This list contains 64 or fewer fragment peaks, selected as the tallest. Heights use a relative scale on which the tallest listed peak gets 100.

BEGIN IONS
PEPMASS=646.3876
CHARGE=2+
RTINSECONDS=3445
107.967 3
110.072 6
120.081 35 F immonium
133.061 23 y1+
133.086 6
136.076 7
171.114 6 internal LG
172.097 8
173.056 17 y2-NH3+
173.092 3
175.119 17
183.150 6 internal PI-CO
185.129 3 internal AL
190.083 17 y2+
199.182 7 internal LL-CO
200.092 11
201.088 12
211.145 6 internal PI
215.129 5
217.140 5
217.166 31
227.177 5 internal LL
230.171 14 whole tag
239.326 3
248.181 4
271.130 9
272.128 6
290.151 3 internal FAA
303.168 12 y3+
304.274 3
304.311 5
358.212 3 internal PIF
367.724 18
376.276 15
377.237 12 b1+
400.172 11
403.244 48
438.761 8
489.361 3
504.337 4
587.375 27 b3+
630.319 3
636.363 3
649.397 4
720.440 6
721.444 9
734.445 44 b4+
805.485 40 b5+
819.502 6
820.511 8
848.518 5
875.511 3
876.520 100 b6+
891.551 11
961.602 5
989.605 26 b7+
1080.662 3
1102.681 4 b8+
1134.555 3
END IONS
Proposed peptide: (+229.16)-FPIFAALLGN
Chance of being right: 99%
Chemical formula: C61[13C]4H99N12[15N]O14
Bonds covered: 8 of 9
Observed mass: 1290.761 Da

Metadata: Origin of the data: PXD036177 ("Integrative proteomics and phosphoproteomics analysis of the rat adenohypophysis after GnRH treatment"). The specimen is from Rattus norvegicus. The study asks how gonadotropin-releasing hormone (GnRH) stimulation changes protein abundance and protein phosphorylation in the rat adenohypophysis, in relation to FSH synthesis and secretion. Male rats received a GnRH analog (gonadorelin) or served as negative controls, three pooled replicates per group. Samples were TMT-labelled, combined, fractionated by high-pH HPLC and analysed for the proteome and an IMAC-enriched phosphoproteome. Sample conditions: material: adenohypophysis; multiplexed conditions: negative control and GnRH (gonadorelin) treated. Cleaved with trypsin. The instrument in this experiment was Q Exactive HF; ions were fragmented by HCD.